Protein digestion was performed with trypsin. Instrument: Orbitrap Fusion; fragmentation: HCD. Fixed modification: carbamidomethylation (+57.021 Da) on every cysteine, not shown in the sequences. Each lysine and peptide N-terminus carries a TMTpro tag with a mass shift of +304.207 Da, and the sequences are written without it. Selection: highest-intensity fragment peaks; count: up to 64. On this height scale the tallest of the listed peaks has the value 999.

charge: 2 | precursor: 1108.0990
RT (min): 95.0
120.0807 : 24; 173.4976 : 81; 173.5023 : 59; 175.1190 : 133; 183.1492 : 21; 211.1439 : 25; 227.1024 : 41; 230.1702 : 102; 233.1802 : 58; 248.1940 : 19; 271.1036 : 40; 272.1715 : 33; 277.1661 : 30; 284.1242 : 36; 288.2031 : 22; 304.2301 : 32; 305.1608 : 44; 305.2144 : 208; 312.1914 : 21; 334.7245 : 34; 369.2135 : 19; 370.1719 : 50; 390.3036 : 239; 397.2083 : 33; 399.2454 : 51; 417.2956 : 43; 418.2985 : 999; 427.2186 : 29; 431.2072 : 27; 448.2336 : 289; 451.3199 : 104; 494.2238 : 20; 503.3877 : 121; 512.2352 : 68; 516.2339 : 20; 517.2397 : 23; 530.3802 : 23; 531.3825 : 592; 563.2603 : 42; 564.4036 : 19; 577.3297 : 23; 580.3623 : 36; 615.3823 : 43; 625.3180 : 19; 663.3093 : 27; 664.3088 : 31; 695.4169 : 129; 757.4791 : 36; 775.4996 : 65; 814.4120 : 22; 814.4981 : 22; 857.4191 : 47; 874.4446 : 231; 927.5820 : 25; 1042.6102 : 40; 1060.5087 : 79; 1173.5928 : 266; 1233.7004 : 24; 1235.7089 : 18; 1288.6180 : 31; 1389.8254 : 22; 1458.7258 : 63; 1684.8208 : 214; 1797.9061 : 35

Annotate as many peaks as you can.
{"y1": 175.1190, "y2": 288.2031, "y3": 448.2336, "y4": 563.2603, "y5": 664.3088, "y7": 874.4446, "y9": 1060.5087, "y10": 1173.5928, "y11": 1288.6180, "y13": 1458.7258, "y15": 1684.8208, "y16": 1797.9061, "b1": 418.2985, "b2": 531.3825, "b4": 757.4791, "b5": 814.4981, "b6": 927.5820, "b7": 1042.6102, "y3-NH3": 431.2072, "y7-NH3": 857.4191, "a1": 390.3036, "a2": 503.3877, "int(IP-CO)": 183.1492, "int(IP)": 211.1439, "int(PE)": 227.1024, "int(PEG)": 284.1242, "int(PLT)": 312.1914, "int(IPEG)": 397.2083, "int(PLTD)": 427.2186, "int(PEGID)": 512.2352, "int(PEGIDI)": 625.3180, "whole tag": 305.2144}

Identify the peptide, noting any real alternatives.
LIPEGIDIGEPLTDCLR [confident, 99%]

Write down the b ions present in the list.
b1, b2, b4, b5, b6 and b7.

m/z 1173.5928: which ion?
For m/z 1173.5928, the assignment is y10: the last 10 residues (IGEPLTDCLR), charge 1+.

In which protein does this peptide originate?
E3 ubiquitin-protein ligase HERC2 (Herc2, A0A0G2JUC9), residues 1700 to 1716.